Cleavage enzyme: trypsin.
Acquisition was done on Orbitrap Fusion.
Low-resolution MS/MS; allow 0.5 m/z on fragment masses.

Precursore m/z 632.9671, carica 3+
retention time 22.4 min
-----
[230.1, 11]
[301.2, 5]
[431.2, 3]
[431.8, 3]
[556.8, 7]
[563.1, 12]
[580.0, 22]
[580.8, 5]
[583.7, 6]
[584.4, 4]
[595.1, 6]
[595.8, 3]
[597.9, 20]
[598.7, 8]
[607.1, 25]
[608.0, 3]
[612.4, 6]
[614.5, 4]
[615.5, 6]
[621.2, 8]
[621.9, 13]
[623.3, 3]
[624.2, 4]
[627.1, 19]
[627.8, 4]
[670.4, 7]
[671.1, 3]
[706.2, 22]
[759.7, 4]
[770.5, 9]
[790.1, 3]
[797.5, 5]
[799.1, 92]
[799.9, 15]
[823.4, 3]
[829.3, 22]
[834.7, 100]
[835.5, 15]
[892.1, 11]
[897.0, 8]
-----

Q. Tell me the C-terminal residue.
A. Lysine (K).

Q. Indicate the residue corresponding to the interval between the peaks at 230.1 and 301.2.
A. The spacing comes out at 71.1. That corresponds to alanine (A), residue mass 71.0.

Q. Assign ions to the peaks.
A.
- 834.7: y_15++
- 799.1: y_14++
- 706.2: y_12++
- 892.1: y_16++
- 230.1: b_2
- 770.5: y_13++
- 670.4: y_11++
- 301.2: b_3

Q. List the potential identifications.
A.
- NDAGEASFEDKKDEITK	0.99

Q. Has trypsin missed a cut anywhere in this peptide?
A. It contains 2, located after K11 and K12.

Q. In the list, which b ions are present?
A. b2 and b3.

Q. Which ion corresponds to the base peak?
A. m/z 834.7 is labelled y_15++, which refers to the last 15 residues (AGEASFEDKKDEITK), charge 2+.